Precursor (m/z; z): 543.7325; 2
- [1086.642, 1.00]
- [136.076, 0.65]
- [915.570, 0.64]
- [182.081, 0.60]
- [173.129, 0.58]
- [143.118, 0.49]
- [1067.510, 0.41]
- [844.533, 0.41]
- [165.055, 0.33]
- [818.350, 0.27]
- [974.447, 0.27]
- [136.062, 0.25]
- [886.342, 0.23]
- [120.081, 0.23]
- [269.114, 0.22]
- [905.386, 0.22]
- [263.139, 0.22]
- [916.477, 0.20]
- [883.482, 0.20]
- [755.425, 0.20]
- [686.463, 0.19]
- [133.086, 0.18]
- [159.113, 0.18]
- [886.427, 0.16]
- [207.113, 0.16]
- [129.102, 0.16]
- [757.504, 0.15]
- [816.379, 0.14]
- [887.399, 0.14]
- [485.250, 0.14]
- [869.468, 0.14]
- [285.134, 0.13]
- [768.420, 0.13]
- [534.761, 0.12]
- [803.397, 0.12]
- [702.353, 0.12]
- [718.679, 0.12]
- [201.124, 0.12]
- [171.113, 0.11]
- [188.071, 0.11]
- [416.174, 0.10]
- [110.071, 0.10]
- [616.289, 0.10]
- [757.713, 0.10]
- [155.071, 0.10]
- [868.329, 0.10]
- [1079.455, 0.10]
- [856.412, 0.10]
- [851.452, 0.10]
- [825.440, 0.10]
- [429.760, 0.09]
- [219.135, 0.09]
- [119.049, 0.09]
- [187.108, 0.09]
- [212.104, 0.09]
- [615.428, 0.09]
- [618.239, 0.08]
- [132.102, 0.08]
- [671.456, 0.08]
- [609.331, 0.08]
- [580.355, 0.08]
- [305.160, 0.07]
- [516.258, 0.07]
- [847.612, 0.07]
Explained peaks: 182.081 = y(1) +Y, 269.114 = y(2) +S, 886.342 = y(7), 201.124 = b(2) +SI, 485.250 = b(4) +FH, 616.289 = b(5) +M, 818.350 = b(7) +SD, 905.386 = b(8) +S, 868.329 = y(7)-H2O, 173.129 = a(2), 416.174 = internal-FHM, 110.071 = immonium H, 120.081 = immonium F, 136.076 = immonium Y
Peptide: SIFHMSDSY (99%)
Modifications: none; Chemical formula: C48H67N11O16S; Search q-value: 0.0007; Taxon: Homo sapiens; Precursor neutral mass: 1085.450 Da; Order not shown by the fragments: S1-I2, F3-H4, S6-D7

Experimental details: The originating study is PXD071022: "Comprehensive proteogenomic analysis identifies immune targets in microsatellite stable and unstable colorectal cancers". The biological source of the sample is Homo sapiens. Sample details: material: primary tumor tissue (colon); clinical group: colorectal adenocarcinoma; extract: HLA class I peptides (W6/32 immunoprecipitation). Digestion enzyme: none used. MS/MS acquired on Orbitrap Ascend.